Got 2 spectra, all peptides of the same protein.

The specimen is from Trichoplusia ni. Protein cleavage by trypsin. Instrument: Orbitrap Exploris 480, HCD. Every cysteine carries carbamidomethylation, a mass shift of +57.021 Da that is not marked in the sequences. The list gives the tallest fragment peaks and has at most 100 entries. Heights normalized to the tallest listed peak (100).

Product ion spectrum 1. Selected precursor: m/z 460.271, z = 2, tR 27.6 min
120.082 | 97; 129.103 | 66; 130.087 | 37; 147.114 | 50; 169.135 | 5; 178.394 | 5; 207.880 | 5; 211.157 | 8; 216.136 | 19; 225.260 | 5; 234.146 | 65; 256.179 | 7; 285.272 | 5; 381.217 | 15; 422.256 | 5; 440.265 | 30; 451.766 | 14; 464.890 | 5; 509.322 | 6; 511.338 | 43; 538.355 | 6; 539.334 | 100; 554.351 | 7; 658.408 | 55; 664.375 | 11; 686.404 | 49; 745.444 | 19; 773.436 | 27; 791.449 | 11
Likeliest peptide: RVPSVFSK, near certain, 99%
Peak annotations: imm F (120.082); y1-H2O (129.103); y1-NH3 (130.087); y1 (147.114); y2-H2O (216.136); y2 (234.146); b2 (256.179); y3 (381.217); b4-H2O (422.256); b4 (440.265); precursor-NH3^2+ (451.766); a5 (511.338); b5 (539.334); a6 (658.408); y6 (664.375); b6 (686.404); a7 (745.444); b7 (773.436)

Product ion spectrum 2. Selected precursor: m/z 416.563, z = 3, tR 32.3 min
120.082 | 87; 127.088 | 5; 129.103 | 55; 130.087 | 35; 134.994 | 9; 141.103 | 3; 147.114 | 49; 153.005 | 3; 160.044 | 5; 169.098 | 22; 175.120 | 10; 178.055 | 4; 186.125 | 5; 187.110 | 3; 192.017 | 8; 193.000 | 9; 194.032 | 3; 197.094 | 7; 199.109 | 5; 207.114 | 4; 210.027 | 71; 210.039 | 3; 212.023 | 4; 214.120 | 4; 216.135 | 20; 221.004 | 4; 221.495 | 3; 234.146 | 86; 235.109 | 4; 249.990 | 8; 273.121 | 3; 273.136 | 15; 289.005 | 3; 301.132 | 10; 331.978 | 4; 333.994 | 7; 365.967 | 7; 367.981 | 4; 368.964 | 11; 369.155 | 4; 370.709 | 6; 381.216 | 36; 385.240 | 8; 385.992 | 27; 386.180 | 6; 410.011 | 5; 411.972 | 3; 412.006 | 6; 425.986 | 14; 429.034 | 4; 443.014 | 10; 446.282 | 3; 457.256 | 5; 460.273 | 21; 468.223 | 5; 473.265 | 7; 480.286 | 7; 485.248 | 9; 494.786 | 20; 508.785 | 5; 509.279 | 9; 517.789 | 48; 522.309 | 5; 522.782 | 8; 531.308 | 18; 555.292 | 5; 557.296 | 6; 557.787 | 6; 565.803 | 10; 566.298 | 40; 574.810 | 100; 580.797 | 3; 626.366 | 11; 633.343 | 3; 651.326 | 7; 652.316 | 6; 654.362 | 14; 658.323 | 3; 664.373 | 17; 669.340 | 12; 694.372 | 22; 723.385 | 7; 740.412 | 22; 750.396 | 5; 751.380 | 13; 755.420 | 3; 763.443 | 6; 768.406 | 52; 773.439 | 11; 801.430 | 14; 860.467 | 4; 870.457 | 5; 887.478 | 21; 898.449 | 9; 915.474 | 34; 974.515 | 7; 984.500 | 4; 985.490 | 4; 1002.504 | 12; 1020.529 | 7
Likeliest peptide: VNN[Deamidated]RVPSVFSK, near certain, 99%
Peak annotations: imm F (120.082); y1-H2O (129.103); y1-NH3 (130.087); y1 (147.114); internal SV-H2O (169.098); a2 (186.125); internal SV (187.110); b2-NH3 (197.094); internal FS-CO (207.114); b2 (214.120); y2-H2O (216.135); y2 (234.146); internal FS (235.109); y3 (381.216); internal NN[Deamidated]R (386.180); a4 (457.256); y8^2+ (460.273); b4-NH3 (468.223); y4 (480.286); b4 (485.248); y9-H2O^2+ (508.785); y9-NH3^2+ (509.279); y9^2+ (517.789); y10-H2O^2+ (565.803); y10-NH3^2+ (566.298); y10^2+ (574.810); y6 (664.373); a7 (740.412); b7-H2O (750.396); b7-NH3 (751.380); y7 (763.443); b7 (768.406)

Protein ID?
Small ribosomal subunit protein uS4 (LOC113502023, A0A7E5WFJ6).

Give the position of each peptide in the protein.
VNNRVPSVFSK (2-12), RVPSVFSK (5-12).

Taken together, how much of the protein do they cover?
Together they cover 11 out of 194 residues (6%).